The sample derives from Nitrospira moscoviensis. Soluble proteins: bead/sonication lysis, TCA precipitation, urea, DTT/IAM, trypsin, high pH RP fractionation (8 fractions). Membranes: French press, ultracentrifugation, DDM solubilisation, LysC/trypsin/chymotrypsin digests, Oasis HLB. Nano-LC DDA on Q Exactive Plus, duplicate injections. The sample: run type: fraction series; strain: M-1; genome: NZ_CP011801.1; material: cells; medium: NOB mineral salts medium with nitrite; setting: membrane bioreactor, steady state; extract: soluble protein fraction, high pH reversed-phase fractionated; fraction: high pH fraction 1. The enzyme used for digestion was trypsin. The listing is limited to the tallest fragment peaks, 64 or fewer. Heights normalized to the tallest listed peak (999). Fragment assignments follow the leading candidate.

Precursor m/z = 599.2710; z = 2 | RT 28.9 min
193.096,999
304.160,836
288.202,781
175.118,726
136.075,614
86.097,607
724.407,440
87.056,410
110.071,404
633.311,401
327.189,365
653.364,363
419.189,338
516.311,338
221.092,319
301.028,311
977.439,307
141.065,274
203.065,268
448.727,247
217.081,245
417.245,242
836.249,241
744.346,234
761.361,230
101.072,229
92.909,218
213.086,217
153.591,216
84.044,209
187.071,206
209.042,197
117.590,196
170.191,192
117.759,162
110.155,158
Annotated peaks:
175.118  y1 +R
304.160  y2 +E
419.189  y3 +D
633.311  y5 +TL
977.439  y8 +SEQ
221.092  b2 +GY
744.346  y6-17
761.361  b7-18
193.096  a2
217.081  internal-SE
84.044  immonium E-18
86.097  immonium L/I
101.072  immonium Q
136.075  immonium Y
Sequence: GYSEQTLDER [firm, 99%]
Molecular formula: C49H76N14O21
Theoretical neutral mass: 1196.5309 Da
Precursor error: -2.9 ppm
Matched intensity: 49%
Backbone bonds with an ion: 5 of 9
Protein match: Lipoprotein (NITMOv2_1960, A0A0K2GCQ6)
Location: 161-170
Measured neutral mass: 1196.527 Da
Order not shown by the fragments: G1-Y2, S3-Q5, T6-L7